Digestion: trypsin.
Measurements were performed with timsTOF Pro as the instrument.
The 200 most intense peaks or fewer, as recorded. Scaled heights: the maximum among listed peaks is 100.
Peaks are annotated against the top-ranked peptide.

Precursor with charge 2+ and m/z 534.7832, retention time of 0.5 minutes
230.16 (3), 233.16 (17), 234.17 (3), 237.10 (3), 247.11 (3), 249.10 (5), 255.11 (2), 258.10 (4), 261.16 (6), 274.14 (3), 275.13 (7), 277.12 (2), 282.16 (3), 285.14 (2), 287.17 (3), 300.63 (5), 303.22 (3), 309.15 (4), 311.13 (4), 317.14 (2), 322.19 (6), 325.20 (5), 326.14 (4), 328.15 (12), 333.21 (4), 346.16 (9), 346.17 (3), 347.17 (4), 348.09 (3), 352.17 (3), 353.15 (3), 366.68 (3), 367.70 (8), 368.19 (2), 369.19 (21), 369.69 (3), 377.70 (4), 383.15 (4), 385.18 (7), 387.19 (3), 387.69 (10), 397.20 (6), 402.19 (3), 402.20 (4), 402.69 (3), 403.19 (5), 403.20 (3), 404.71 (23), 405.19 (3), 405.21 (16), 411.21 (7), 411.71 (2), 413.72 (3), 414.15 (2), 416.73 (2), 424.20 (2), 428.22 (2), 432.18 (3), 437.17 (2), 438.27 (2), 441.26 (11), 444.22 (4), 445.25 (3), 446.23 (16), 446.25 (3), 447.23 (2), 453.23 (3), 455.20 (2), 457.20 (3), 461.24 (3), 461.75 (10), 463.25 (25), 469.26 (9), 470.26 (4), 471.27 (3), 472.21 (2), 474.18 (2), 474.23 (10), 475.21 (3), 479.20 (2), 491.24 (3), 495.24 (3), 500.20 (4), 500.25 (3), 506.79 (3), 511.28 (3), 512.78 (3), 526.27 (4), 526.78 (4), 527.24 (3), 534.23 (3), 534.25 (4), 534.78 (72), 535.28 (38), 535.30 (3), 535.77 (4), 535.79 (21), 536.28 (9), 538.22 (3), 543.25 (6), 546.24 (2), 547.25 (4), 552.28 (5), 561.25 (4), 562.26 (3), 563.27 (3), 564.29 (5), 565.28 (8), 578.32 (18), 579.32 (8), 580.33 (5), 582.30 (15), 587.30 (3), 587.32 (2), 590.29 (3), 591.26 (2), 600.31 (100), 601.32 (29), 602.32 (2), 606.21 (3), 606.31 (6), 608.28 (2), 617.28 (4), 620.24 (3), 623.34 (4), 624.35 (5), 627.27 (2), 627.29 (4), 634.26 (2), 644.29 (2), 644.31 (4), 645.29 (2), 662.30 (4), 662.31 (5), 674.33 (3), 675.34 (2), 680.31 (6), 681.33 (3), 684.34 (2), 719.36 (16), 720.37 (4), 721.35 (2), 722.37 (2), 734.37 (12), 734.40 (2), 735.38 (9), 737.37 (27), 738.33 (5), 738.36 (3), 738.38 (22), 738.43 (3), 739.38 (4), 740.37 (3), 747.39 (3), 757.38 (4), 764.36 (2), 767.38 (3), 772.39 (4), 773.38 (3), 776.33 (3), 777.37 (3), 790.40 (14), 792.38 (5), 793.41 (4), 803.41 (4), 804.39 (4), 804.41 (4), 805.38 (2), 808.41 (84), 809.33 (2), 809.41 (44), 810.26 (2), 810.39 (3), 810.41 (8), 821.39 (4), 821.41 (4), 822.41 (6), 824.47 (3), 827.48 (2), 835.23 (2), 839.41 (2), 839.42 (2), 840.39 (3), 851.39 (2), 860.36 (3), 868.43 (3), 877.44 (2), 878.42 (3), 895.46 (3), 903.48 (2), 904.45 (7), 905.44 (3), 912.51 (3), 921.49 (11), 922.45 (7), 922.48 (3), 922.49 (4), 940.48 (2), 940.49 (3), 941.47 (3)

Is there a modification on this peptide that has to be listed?
Nope.

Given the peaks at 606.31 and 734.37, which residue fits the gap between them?
The spacing of 128.06 matches glutamine (Q), whose residue mass is 128.06.

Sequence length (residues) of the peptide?
Its length is 9 residues.

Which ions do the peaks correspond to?
600.31 y5; 808.41 y7; 534.78 prec²⁺; 809.41 y7 M+1; 535.28 prec²⁺ M+1; 601.32 y5 M+1; 737.37 y6; 463.25 y4; 404.71 y7²⁺; 738.38 y6 M+1; 369.19 y6²⁺; 535.79 prec²⁺ M+2; 578.32 a5; 233.16 a2; 719.36 y6-H2O; 446.23 y4-NH3; 405.21 y7²⁺ M+1; 582.30 y5-H2O; 790.40 y7-H2O; 734.37 b6; 921.49 y8; 441.26 a4; 735.38 b6 M+1; 346.16 AHH internal; 469.26 b4; 367.70 b6²⁺; 579.32 a5 M+1; 810.41 y7 M+2; 904.45 b8-H2O; 411.21 b7²⁺; 922.45 b8; 275.13 HH internal; 606.31 b5; 322.19 LAH internal; 261.16 b2; 403.19 HHQ internal; 580.33 a5 M+2; 470.26 b4 M+1; 821.41 b7; 402.20 b7-H2O²⁺; 526.78 prec-NH3²⁺ M+1; 720.37 y6-H2O M+1; 793.41 a7; 803.41 b7-H2O; 804.41 b7-H2O M+1; 526.27 prec-NH3²⁺; 922.49 y8 M+1; 353.15 HQS internal; 471.27 b4 M+2; 234.17 a2 M+1; 369.69 y6²⁺ M+1; 411.71 b7²⁺ M+1; 903.48 y8-H2O; 368.19 b6²⁺ M+1; 602.32 y5 M+2

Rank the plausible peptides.
FLAHHQSTK
Confidence in the match: confident

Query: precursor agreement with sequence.
+0.6 ppm, based on a calculated m/z of 534.7829.

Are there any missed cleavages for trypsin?
No.

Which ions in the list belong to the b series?
b2, b4, b5, b6, b7 and b8.

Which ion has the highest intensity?
m/z 600.31 is labelled y5, which refers to the last 5 residues (HQSTK), charge 1+.